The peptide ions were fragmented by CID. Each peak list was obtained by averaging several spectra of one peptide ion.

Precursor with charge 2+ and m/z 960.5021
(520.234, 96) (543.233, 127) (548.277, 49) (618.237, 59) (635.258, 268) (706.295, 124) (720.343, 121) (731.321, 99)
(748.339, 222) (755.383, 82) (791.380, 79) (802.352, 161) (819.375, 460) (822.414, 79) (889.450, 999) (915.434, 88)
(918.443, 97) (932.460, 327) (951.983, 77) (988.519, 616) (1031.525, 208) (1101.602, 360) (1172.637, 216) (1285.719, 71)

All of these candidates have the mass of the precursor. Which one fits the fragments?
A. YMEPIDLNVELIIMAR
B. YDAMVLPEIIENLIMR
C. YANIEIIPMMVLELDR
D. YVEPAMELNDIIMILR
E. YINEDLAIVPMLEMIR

E
Matching b and y ions: 0 for A, 0 for B, 0 for C, 0 for D and 13 for E.

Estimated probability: 0.99
Peak assignments: 548.277 -> y4; 889.450 -> y7; 988.519 -> y8; 1101.602 -> y9; 1172.637 -> y10; 1285.719 -> y11; 822.414 -> y14(2+); 520.234 -> b4; 635.258 -> b5; 748.339 -> b6; 819.375 -> b7; 932.460 -> b8; 1031.525 -> b9; 618.237 -> b5-NH3; 731.321 -> b6-NH3; 802.352 -> b7-NH3; 915.434 -> b8-NH3; 720.343 -> a6; 791.380 -> a7; 951.983 -> p-NH3(2+)